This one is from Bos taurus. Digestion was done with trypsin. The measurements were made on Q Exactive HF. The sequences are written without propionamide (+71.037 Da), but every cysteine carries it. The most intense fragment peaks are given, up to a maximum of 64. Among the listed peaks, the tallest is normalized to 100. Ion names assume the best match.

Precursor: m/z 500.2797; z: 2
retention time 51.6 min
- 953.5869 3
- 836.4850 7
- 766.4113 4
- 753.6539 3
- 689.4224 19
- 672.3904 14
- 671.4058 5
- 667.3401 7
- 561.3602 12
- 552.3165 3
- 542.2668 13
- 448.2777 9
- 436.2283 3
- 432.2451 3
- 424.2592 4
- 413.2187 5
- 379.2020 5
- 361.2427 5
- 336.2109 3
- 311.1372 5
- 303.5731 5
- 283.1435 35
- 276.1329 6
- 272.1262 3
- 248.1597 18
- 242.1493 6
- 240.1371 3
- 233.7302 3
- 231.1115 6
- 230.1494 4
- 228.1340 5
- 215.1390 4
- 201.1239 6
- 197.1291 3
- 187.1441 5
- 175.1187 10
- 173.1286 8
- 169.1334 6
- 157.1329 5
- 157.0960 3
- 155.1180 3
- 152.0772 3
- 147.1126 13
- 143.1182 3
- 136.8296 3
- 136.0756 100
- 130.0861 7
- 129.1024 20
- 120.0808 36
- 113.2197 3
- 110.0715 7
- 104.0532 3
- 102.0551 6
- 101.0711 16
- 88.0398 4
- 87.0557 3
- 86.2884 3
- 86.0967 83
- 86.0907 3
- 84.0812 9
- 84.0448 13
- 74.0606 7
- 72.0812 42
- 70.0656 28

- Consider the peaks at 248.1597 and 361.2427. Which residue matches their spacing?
  Delta = 113.0830; match: leucine or isoleucine (L/I) (residue mass 113.0841).

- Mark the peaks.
  147.11 y_1, 248.16 y_2, 361.24 y_3, 448.28 y_4, 561.36 y_5, 689.42 y_6, 836.49 y_7, 311.14 b_2, 129.10 y_1-H2O, 130.09 y_1-NH3, 230.15 y_2-H2O, 671.41 y_6-H2O, 672.39 y_6-NH3, 336.21 y_6-H2O 2+, 283.14 a_2, 173.13 int. LS-CO, 187.14 int. IT-CO, 197.13 int. IT-H2O, 201.12 int. LS, 215.14 int. IT, 242.15 int. QL, 276.13 int. FQ, 74.06 imm. T, 84.04 imm. Q-NH3, 84.08 imm. K-NH3, 86.10 imm. L/I, 101.07 imm. Q, 120.08 imm. F, 136.08 imm. Y

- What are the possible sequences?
  YFQLSITK
Chance of being right: 99%

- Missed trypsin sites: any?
  None.

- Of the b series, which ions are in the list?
  b2.

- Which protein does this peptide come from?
  Transmembrane and immunoglobulin domain-containing protein 1 (TMIGD1, Q3T113), residues 176 to 183.

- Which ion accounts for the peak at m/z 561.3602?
  m/z 561.3602: y_5, the last 5 residues (LSITK), charge 1+.